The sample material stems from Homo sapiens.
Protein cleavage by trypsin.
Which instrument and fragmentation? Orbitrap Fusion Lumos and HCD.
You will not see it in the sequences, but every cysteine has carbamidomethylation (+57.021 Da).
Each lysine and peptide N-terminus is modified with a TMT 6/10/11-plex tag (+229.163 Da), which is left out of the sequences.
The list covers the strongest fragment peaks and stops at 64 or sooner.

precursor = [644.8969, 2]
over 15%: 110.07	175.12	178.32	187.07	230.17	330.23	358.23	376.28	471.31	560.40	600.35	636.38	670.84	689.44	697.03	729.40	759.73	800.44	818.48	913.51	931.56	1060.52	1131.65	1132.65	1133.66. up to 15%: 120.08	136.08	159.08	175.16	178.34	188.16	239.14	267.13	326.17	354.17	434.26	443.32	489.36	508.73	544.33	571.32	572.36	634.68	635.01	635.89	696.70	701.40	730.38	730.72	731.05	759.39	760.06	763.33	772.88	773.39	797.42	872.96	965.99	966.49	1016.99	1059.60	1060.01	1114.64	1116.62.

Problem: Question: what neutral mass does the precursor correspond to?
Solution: Take the m/z, subtract 1.00728, multiply what remains by 2, and you get 1287.779 Da.

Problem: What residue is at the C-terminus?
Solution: Lysine, symbol K.

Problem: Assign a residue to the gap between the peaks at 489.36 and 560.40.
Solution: It works out to 71.04, which fits alanine (A) (residue mass 71.04).

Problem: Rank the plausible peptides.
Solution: QLEEALK (confidence 0.99)

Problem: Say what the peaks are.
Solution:
376.28: y1
489.36: y2
560.40: y3
689.44: y4
818.48: y5
931.56: y6
358.23: b1
471.31: b2
600.35: b3
729.40: b4
800.44: b5
913.51: b6
330.23: a1
443.32: a2
572.36: a3
701.40: a4
635.89: precursor-H2O++
636.38: precursor-NH3++
230.17: tag ion

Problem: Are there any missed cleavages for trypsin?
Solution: None present.

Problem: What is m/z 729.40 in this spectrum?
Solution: m/z 729.40 is assigned as b4, that is, the first 4 residues (QLEE), charge 1+.